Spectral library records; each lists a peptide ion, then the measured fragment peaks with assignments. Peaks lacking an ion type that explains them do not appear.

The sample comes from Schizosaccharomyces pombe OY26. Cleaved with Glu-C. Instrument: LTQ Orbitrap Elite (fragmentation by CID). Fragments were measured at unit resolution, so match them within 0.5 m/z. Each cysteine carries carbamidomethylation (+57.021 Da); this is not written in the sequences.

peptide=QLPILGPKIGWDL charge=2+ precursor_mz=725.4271
-----
214.2: 6 = a(2)
224.2: 5 = b(2)-18
322.1: 10 = b(3)-17
452.3: 4 = b(4)
547.5: 11 = y(10)-18^2 or b(5)-18
548.3: 12 = b(5)-17
565.3: 12 = b(5)
566.5: 4 = b(5) 13C
605.0: 100 = y(11)^2
622.4: 4 = b(6)
651.1: 28 = b(12)-18^2
659.9: 10 = b(12)^2
828.5: 28 = y(7)
829.4: 13 = y(7) 13C
867.4: 11 = y(8)-18
885.5: 96 = y(8)
886.5: 34 = y(8) 13C
998.6: 37 = y(9)
999.6: 19 = y(9) 13C
1208.7: 56 = y(11)
1301.8: 4 = b(12)-17
-----
P(correct): 99%

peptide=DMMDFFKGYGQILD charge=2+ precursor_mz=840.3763
-----
493.1: 9 = b(4)
545.3: 10 = y(5)
640.2: 14 = b(5)
661.0: 36 = b(11)^2
708.4: 34 = y(6)
717.5: 100 = y(12)^2 or b(12)^2
765.2: 42 = y(7)
766.4: 10 = y(7) 13C
774.1: 41 = b(13)^2 or y(13)-18^2
787.3: 33 = b(6)
788.4: 11 = b(6) 13C
893.4: 40 = y(8)
894.5: 10 = y(8) 13C
915.4: 13 = b(7)
1040.5: 30 = y(9)
1041.6: 14 = y(9) 13C
1135.4: 59 = b(9)
1136.5: 28 = b(9) 13C
1187.6: 14 = y(10)
1192.5: 10 = b(10)
1302.5: 9 = y(11) or b(11)-18
1320.6: 39 = b(11)
1321.5: 25 = b(11) 13C
1433.7: 41 = y(12)
1434.8: 27 = y(12) 13C
-----
P(correct): 99%

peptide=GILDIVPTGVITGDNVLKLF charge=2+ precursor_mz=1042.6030
-----
399.3: 5 = b(4)
512.3: 6 = b(5)
520.5: 5 = y(4)
583.5: 8 = a(6)
611.4: 14 = b(6)
733.4: 6 = y(6)
737.6: 7 = y(14)^2
960.3: 18 = b(19)^2
1006.7: 13 = y(9)
1007.7: 5 = y(9) 13C
1119.6: 12 = y(10)
1474.0: 100 = y(14)
1474.9: 84 = y(14) 13C
1573.0: 12 = y(15)
1574.0: 10 = y(15) 13C
1678.0: 8 = b(17)
-----
P(correct): 99%